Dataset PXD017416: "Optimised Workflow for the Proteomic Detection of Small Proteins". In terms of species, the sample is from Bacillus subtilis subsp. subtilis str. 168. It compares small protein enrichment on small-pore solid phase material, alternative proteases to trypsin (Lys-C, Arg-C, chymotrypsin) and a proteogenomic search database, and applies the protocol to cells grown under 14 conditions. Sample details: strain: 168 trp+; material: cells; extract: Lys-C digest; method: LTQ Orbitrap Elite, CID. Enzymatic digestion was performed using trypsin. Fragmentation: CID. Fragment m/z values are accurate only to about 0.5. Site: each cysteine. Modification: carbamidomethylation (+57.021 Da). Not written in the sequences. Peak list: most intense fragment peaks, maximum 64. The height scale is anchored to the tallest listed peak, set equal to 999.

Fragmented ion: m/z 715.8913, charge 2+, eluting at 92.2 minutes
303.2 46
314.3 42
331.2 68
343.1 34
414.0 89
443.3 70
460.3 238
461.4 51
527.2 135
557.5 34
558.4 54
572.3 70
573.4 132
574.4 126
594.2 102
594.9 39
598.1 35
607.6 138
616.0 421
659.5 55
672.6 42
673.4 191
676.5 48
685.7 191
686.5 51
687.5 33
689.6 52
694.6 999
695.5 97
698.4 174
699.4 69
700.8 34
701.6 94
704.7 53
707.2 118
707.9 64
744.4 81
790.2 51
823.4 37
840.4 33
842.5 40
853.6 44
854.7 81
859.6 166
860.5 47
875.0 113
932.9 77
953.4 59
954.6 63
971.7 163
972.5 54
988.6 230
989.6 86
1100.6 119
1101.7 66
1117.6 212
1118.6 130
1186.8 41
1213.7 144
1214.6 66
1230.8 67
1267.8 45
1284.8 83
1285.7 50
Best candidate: SLLEEDK(carb)IELAK (confidence 90%)
Molecular formula: C62H107N15O23 | Calculated mass: 1429.7664 Da | Error: +1.1 ppm | Cleavages seen: 10 of 11 | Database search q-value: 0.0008 | Stretches of unproven order: D6-K7
Ions assigned: 331.2 y3, 460.3 y4, 573.4 y5, 859.6 y7, 988.6 y8, 1117.6 y9, 1230.8 y10, 616.0 y10 2+, 672.6 y11 2+, 572.3 b5, 971.7 b8, 1100.6 b9, 1213.7 b10, 1284.8 b11, 842.5 y7-NH3, 954.6 b8-NH3, 1267.8 b11-NH3, 659.5 a6, 707.2 precursor-H2O 2+, 461.4 y4 M+1, 860.5 y7 M+1, 972.5 b8 M+1, 989.6 y8 M+1, 1101.7 b9 M+1, 1118.6 y9 M+1, 1214.6 b10 M+1, 1285.7 b11 M+1